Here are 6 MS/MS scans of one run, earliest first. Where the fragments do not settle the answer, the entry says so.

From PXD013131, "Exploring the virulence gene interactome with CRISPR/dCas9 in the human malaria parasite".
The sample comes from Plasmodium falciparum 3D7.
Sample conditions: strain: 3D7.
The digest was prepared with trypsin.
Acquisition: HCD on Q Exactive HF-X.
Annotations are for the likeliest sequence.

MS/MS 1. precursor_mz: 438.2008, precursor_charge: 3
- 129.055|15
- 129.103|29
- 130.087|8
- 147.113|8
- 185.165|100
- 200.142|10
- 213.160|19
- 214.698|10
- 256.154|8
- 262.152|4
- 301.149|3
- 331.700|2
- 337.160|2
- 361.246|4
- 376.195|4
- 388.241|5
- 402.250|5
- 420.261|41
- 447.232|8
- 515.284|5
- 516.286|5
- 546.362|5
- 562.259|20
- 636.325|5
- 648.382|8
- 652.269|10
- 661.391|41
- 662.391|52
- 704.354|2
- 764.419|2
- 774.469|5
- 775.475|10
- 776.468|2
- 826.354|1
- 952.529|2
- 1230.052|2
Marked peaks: none
Peptide: not identified

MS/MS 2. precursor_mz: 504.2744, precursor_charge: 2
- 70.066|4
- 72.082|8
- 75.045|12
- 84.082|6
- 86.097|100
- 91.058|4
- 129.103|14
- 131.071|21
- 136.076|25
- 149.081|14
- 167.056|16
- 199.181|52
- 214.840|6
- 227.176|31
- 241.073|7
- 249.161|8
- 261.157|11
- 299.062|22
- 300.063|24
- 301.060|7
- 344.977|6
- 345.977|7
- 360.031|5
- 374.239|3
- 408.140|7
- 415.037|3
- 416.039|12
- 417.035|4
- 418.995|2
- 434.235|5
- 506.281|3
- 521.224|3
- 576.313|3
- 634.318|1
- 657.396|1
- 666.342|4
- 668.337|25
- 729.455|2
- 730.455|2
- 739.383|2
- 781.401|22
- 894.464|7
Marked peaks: y2 at 261.157; y3 at 374.239; y5 at 666.342; y7 at 894.464; b2 at 227.176; b5 at 634.318; y1-H2O at 129.103; a2 at 199.181; internal DEY at 408.140; internal LDEY at 521.224; Imm-K-NH3 at 84.082; Imm-L/I at 86.097; Imm-Y at 136.076
Peptide: ILDEYINK 70%

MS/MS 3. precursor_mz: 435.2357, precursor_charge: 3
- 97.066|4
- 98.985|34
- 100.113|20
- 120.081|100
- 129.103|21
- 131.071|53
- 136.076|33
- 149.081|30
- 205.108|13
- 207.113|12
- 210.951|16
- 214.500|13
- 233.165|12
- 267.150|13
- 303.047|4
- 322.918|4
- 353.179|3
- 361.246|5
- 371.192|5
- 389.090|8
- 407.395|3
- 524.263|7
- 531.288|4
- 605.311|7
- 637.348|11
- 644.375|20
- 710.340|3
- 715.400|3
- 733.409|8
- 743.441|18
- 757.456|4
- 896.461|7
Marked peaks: none
Peptide: not identified

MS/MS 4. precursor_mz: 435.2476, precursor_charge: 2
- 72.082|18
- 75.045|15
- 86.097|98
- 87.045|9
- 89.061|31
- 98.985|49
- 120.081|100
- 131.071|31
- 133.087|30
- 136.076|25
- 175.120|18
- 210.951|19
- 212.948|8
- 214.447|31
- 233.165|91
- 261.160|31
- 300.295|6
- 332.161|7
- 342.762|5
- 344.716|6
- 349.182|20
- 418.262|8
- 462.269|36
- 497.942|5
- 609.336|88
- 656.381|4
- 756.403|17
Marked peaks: y1 at 175.120; y3 at 349.182; y4 at 462.269; y5 at 609.336; y6 at 756.403; b2 at 261.160; y3-NH3 at 332.161; a2 at 233.165; Imm-L/I at 86.097; Imm-F at 120.081
Peptide: LFFLSSR 90%
Bond coverage: 5 of 6; Protein match: Uncharacterized protein (PF3D7_0813000, A0A5K1K7Z9); Order taken from the database: none

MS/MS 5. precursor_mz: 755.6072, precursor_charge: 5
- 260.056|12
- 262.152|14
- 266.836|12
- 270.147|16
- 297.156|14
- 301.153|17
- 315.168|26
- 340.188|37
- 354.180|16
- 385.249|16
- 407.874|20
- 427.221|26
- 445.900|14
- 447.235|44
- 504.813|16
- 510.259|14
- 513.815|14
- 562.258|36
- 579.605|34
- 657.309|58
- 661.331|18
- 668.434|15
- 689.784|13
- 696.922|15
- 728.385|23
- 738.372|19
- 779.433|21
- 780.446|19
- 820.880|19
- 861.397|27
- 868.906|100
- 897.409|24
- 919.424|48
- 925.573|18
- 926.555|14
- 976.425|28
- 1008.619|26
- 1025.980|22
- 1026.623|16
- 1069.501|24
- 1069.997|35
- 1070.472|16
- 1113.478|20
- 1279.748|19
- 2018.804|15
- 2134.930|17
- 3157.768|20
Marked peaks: none
Peptide: unidentified

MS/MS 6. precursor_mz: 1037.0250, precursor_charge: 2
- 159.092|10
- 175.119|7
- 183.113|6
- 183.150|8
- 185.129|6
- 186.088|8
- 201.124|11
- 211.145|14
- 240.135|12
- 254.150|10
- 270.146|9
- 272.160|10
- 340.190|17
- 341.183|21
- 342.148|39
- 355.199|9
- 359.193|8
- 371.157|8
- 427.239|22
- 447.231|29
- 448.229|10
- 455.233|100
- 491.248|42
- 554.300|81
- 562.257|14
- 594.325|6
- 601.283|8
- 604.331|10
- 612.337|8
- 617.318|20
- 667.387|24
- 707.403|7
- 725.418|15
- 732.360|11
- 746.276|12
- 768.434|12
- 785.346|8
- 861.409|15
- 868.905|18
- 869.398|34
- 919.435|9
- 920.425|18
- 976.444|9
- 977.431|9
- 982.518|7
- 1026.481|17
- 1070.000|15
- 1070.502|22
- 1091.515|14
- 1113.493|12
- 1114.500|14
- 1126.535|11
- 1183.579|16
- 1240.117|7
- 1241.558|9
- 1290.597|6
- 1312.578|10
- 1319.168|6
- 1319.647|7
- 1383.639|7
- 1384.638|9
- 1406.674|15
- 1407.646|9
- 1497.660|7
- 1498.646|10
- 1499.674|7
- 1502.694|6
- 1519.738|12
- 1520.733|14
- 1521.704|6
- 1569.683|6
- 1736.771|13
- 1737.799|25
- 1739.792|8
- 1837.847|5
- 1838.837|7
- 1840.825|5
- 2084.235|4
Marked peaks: none
Peptide: none found